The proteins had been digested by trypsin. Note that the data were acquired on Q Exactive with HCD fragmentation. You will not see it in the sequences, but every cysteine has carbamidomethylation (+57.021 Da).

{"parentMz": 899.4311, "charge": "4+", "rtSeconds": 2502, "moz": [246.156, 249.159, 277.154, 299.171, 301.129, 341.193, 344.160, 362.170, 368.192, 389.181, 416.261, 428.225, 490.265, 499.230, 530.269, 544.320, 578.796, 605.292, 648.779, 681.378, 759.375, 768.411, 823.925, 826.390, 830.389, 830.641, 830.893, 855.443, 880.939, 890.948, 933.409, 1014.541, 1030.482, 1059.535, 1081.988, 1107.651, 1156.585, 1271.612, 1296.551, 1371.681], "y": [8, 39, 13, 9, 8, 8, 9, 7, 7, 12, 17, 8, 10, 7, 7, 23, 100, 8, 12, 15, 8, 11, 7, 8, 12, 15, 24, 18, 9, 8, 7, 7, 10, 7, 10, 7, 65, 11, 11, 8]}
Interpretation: IYPTYHTAFDTFDYVDKFVDPGFSSHQAVAR [probable]
Modifications: none
Monoisotopic mass: 3593.6892 Da
Precursor error: +1.7 ppm
Cleavages seen: 12 of 30
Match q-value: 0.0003
Measured neutral mass: 3593.695 Da
Residues the ladder does not order: I1-Y2, P3-V15, D16-K17, F18-V19, G22-F23, A28-V29, A30-R31
Assignments: 246.156 y2 +AR; 416.261 y4 +AV; 544.320 y5 +Q; 681.378 y6 +H; 341.193 y6^2; 768.411 y7 +S; 855.443 y8 +S; 428.225 y8^2; 1059.535 y10 +GF; 530.269 y10^2; 1156.585 y11 +P; 578.796 y11^2; 1271.612 y12 +D; 759.375 y14^2 +FV; 880.939 y16^2 +DK; 830.389 y29^4; 277.154 b2 +IY; 1030.482 b17-18^2; 249.159 a2; 299.171 int. QAV; 301.129 int. YH; 344.160 int. YPT-18; 362.170 int. YPT; 389.181 int. PGFS; 490.265 int. VDKF; 499.230 int. PTYH; 830.641 y29^4 iso1; 830.893 y29^4 iso2